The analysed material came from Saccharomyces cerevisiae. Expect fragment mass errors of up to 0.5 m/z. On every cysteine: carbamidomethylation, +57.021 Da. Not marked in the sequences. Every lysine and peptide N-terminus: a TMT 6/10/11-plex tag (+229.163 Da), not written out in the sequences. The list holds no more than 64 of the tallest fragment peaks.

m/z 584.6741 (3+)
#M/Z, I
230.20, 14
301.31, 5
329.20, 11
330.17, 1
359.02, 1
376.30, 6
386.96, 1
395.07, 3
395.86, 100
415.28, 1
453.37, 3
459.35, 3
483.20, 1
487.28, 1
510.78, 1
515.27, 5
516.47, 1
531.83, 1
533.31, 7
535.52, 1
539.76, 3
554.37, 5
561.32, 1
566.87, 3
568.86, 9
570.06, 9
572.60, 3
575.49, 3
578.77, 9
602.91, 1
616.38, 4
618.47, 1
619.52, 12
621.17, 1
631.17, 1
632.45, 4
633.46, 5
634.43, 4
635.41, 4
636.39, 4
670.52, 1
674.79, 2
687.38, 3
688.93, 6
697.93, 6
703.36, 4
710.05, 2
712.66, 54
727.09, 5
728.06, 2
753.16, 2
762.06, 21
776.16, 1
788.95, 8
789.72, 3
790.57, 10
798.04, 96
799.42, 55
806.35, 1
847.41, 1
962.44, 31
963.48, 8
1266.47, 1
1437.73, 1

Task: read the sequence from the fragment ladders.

The precursor is at m/z 584.6741, its charge is 3+, and its neutral mass is 1751.000 Da.

From a start of one proton (1.007), the b ions read from the N-terminal end:
b1 329.20: +328.19 = V with the terminal +229.16
b2 515.27: +186.07 = W
b3 616.38: +101.11 = T
b4 687.38: +71.00 = A
b5 847.41: +160.03 = C(+57.02)
b6 962.44: +115.03 = D
Between the last b ion and the whole peptide (MH+ - H2O): 771.56 = an open gap

Combined: VWTACD[771.56]. These steps give only the mass of each gap.

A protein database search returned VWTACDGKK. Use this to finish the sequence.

771.56: GK[TMT6plex]K[TMT6plex], 771.537 by calculation
The peptide's calculated mass is 1751.001 Da.

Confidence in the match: very high
Fragment annotation: a(1) at 301.31, b(1) at 329.20, y(1) at 376.30, y(3)^2 at 395.86, y(4)^2 at 453.37, b(2) at 515.27, b(2)+i at 516.47, y(5)^2 at 533.31, y(6)^2 at 568.86, parent-H2O^3 at 578.77, b(3) at 616.38, y(7)^2 at 619.52, b(4) at 687.38, b(8)^2 at 688.93, y(8)-H2O^2 at 703.36, y(8)^2 at 712.66, y(3) at 790.57, b(5) at 847.41, b(6) at 962.44, b(6)+i at 963.48